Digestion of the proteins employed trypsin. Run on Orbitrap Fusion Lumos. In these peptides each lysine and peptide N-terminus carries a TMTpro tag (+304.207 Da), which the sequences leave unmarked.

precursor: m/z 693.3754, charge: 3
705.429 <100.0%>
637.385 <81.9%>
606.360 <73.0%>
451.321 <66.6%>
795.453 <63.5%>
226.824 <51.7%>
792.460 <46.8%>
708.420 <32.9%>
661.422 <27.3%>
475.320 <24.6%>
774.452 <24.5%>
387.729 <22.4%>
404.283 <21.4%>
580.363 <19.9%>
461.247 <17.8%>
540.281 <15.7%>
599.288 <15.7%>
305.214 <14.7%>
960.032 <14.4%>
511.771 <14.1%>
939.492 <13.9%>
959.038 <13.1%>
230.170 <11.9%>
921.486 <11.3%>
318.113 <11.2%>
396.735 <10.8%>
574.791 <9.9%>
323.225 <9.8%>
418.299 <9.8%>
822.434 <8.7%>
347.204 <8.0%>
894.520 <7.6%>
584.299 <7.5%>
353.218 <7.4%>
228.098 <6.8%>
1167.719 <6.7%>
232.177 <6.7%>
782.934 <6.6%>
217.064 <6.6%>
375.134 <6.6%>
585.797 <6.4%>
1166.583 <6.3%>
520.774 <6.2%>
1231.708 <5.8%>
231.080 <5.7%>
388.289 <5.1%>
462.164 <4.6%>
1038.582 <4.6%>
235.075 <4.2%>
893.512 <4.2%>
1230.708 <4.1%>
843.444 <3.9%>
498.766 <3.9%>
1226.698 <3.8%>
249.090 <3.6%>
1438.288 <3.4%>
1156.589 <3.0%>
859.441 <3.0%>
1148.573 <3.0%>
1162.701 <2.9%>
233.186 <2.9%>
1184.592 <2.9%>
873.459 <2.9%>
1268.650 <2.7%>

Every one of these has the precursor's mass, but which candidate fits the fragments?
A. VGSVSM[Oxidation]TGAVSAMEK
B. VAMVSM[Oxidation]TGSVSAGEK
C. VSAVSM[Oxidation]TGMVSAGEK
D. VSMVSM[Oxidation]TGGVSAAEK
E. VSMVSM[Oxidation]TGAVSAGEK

B
Matches (b and y ions) = 3 for A, 14 for B, 9 for C, 3 for D and 8 for E.

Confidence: 0.99
Ion assignments:
- 217.064: int SM[Oxidation]-H2O
- 231.080: int M[Oxidation]T-H2O
- 235.075: int SM[Oxidation]
- 249.090: int M[Oxidation]T
- 305.214: cleaved tag
- 404.283: b1
- 451.321: y1
- 475.320: b2
- 580.363: y2
- 606.360: b3
- 637.385: y3
- 705.429: b4
- 708.420: y4
- 774.452: b5-H2O
- 792.460: b5
- 795.453: y5
- 894.520: y6
- 921.486: b6-H2O
- 939.492: b6
- 1038.582: y8
- 1166.583: b9-H2O
- 1184.592: b9
- 1268.650: y10-H2O